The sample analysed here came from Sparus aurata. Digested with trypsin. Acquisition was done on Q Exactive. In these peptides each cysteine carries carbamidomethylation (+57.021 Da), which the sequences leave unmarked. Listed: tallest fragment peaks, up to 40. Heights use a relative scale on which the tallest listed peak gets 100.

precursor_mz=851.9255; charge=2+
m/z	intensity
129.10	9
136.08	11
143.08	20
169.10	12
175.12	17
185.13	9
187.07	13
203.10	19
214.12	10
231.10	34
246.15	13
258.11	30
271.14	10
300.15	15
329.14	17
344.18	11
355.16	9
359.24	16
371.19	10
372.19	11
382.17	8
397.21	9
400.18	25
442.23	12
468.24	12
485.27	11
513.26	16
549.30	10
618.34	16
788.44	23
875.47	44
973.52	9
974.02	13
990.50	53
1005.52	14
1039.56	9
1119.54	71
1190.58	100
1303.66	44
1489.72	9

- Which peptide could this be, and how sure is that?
  AAAGELAEDSGLCVLAR
Probability: 99%

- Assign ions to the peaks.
  175.12 = y1, 246.15 = y2, 359.24 = y3, 618.34 = y5, 788.44 = y7, 875.47 = y8, 990.50 = y9, 1119.54 = y10, 1190.58 = y11, 1303.66 = y12, 1489.72 = y14, 143.08 = b2, 214.12 = b3, 271.14 = b4, 400.18 = b5, 513.26 = b6, 382.17 = b5-H2O, 372.19 = a5, 485.27 = a6, 185.13 = int(LA), 187.07 = int(GE), 258.11 = int(AGE), 300.15 = int(GEL), 329.14 = int(AAGE), 371.19 = int(AGEL)

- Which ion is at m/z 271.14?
  m/z 271.14 is due to b4, that is, the first 4 residues (AAAG), charge 1+.

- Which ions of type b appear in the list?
  b2, b3, b4, b5 and b6.

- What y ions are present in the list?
  y1, y2, y3, y5, y7, y8, y9, y10, y11, y12 and y14.